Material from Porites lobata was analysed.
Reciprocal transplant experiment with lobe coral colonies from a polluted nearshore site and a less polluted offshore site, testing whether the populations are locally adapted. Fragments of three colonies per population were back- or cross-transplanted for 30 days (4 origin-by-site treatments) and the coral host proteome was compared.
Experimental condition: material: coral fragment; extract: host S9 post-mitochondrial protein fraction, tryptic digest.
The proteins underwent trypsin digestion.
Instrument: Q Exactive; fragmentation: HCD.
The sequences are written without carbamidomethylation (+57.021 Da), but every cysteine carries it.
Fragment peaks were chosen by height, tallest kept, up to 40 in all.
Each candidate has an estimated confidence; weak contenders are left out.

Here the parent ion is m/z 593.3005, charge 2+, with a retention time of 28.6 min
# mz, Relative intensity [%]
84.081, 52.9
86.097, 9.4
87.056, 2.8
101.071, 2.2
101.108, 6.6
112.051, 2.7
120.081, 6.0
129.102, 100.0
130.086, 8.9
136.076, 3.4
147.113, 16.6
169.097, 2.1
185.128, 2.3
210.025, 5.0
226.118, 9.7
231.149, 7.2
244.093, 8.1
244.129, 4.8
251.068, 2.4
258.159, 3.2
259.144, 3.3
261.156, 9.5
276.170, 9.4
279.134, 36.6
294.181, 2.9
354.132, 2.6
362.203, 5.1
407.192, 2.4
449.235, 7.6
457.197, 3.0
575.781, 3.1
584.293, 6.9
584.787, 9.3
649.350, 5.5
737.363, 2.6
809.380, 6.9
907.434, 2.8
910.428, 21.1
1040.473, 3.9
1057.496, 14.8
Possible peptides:
#1 KFTCSLSTNK, probability 99%
Modifications: only the fixed ones
Formula: C50H84N14O17S
Share of listed intensity explained: 77%
Bonds covered: 8 of 9
Protein's organism: Porites lobata
Residues whose order the peaks leave open: S5-L6
Identified fragments: 129.10: y1-H2O+, 84.08: K-NH3 immonium, 910.43: y8+, 147.11: y1+, 1057.50: y9+, 261.16: y2+, 86.10: L/I immonium, 276.17: b2+, 584.79: prec-NH3++, 130.09: y1-NH3+, 449.24: y4+, 809.38: y7+, 584.29: prec-H2O++, 101.11: a1+, 120.08: F immonium, 649.35: y6+, 362.20: y3+, 244.13: y2-NH3+, 1040.47: y9-NH3+, 259.14: b2-NH3+, 258.16: b2-H2O+, 87.06: N immonium, 907.43: b8-H2O+, 737.36: b6+